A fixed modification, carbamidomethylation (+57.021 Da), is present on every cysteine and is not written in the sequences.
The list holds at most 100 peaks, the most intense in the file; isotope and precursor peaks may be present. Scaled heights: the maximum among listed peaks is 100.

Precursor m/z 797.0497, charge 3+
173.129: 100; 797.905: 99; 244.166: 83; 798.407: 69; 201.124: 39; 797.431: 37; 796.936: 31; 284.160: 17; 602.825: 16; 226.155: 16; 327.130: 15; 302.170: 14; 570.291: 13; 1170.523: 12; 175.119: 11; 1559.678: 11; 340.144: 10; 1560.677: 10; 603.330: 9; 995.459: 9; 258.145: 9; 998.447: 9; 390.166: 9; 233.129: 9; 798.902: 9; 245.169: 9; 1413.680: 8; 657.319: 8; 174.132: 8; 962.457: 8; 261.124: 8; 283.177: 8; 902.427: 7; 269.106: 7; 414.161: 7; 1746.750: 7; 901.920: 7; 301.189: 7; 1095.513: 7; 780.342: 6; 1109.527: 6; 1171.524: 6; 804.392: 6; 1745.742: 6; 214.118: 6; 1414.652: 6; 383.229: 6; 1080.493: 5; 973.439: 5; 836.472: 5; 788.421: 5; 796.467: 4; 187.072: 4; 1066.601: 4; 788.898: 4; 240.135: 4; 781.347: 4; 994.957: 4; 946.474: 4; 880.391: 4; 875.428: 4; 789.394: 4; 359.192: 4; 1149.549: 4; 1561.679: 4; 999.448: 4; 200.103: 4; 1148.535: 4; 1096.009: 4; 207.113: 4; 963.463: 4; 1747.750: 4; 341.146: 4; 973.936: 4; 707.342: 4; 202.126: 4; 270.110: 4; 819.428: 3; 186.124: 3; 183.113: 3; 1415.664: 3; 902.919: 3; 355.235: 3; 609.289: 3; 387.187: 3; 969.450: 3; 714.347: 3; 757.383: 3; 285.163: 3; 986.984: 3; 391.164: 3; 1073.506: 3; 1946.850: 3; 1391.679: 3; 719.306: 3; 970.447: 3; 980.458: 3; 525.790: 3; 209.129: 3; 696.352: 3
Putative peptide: TVTVGEPYEPGKFSAFSPNDPK plus a sodium ion in place of a proton (+21.982 Da), site not determined
Confidence: 90%
Runners-up: none in contention
Interpreted peaks:
- a2, 173.129
- a2 isotope, 174.132
- b2-H2O, 183.113
- int GK, 186.124
- int GE, 187.072
- b2, 201.124
- b2 isotope, 202.126
- y2-H2O, 226.155
- int PY-CO, 233.129
- int TVG-H2O, 240.135
- y2, 244.166
- y2 isotope, 245.169
- int TVG, 258.145
- int PY, 261.124
- int PGK, 283.177
- b3-H2O, 284.160
- b3-H2O isotope, 285.163
- b3, 302.170
- int PND, 327.130
- y3, 359.192
- b4-H2O, 383.229
- int TVGE, 387.187
- int EPY, 390.166
- int SPND, 414.161
- y5, 570.291
- y6, 657.319
- y13 2+, 696.352
- b13 2+, 714.347
- y7, 804.392
- y8, 875.428
- y16 2+, 901.920
- y16 2+ isotope, 902.427
- y9, 962.457
- y9 isotope, 963.463
- a9, 970.447
- y18 2+, 994.957
- y18 2+ isotope, 995.459
- b9, 998.447
- b9 isotope, 999.448
- b20 2+, 1073.506
- b10, 1095.513
- y10, 1109.527
- y13, 1391.679

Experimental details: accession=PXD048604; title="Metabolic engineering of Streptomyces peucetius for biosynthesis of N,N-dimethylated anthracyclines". Source species: Streptomyces peucetius subsp. caesius. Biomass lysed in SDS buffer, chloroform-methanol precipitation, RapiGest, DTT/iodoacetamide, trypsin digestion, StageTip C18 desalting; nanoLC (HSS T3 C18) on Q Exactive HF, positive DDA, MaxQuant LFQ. Digestion: trypsin. Which instrument and fragmentation? Q Exactive HF and HCD.